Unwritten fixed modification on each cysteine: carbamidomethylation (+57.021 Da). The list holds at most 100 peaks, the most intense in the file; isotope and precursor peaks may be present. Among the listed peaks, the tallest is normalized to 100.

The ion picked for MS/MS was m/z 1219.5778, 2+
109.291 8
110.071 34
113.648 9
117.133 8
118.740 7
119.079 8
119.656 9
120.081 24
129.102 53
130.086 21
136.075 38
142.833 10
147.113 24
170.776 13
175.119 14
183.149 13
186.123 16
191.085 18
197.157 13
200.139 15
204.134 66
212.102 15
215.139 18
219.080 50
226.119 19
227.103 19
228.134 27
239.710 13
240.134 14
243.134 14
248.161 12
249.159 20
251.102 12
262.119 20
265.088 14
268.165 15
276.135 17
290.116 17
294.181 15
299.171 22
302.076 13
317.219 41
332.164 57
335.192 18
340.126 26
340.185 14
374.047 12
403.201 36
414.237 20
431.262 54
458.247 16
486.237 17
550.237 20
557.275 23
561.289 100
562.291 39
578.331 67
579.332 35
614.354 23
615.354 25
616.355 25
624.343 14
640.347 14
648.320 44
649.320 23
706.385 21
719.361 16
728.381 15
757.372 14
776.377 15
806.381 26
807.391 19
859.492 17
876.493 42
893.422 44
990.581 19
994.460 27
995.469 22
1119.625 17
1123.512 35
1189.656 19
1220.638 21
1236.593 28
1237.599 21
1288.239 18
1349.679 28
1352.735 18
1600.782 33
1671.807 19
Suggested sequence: M[Oxidation]ALAM[Oxidation]AFASYLLETSSASPESTK, firm
Modified residues: oxidation on M1 and oxidation on M5
Calculated mass: 2437.1393 Da
Matched intensity: 43%
Observed mass: 2437.141 Da
Stretches of unproven order: M1-A2, A6-Y10, P19-E20
Peak identities: 120.081 (Imm-F), 129.102 (y1-H2O), 130.086 (y1-NH3), 136.075 (Imm-Y), 147.113 (y1), 191.085 (a2), 219.080 (b2), 248.161 (y2), 268.165 (b3-CH4SO), 290.116 (int AM[Oxidation]A), 332.164 (b3), 335.192 (y3), 403.201 (b4), 486.237 (b5-CH4SO), 550.237 (b5), 557.275 (b6-CH4SO), 561.289 (y5), 562.291 (y5 13C), 648.320 (y6), 649.320 (y6 13C), 719.361 (y7), 806.381 (y8), 807.391 (y8 13C), 893.422 (y9), 994.460 (y10), 995.469 (y10 13C), 1123.512 (y11), 1236.593 (y12), 1237.599 (y12 13C), 1349.679 (y13)

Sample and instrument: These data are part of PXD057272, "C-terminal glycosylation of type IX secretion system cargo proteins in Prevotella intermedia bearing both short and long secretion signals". The sample originates from Prevotella intermedia ATCC 25611 = DSM 20706. The study characterises C-terminal glycosylation and signal cleavage of type IX secretion system cargo proteins in Prevotella intermedia, which carry short or long C-terminal signal domains. Membrane and outer membrane vesicle fractions were partially deglycosylated, separated by SDS-PAGE into gel segments and analysed by LC-MS/MS; culture fluid proteins below 10 kDa were analysed to locate cleavage sites. The sample: strain: ATCC 25611; medium: brain-heart infusion and tryptic soy broth with hemin, vitamin K and cysteine; time: 24 h growth. For digestion, trypsin was used. Spectra from Orbitrap Fusion Lumos.